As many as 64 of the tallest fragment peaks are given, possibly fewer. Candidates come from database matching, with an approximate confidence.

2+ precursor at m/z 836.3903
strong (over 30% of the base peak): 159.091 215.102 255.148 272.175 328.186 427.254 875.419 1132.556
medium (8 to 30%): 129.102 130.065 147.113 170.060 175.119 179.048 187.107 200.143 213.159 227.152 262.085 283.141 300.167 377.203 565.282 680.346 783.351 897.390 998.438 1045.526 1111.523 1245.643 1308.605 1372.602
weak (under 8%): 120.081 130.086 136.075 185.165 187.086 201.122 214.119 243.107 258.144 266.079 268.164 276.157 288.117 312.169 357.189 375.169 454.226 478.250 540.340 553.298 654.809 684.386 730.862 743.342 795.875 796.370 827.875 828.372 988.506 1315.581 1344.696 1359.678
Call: WLGGM(+15.99)LTNW(+31.99)STTEK
Estimated confidence: 0.90
Precursor error: +3.0 ppm
Matched intensity: 41%
Cleavages seen: 12 of 13
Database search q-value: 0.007
Source protein: Small ribosomal subunit protein uS2c (rps2, P56797)
Position in protein: 100-113
Taxon: Arabidopsis thaliana
Explained peaks:
147.11 → y1
276.16 → y2
377.20 → y3
478.25 → y4
565.28 → y5
783.35 → y6
897.39 → y7
998.44 → y8
1111.52 → y9
1315.58 → y11
1372.60 → y12
743.34 → y13++
300.17 → b2
357.19 → b3
129.10 → y1-H2O
130.09 → y1-NH3
258.14 → y2-H2O
1308.61 → y12-CH4SO
272.18 → a2
827.88 → precursor-NH3++
262.09 → internal-GGM(+15.99)
375.17 → internal-LGGM(+15.99)
159.09 → imm. W
828.37 → precursor-NH3++ iso1

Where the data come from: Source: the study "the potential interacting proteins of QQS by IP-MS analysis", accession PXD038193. Sample organism: Arabidopsis thaliana. Enzyme used for proteolysis: trypsin. Which instrument and fragmentation? LTQ and HCD.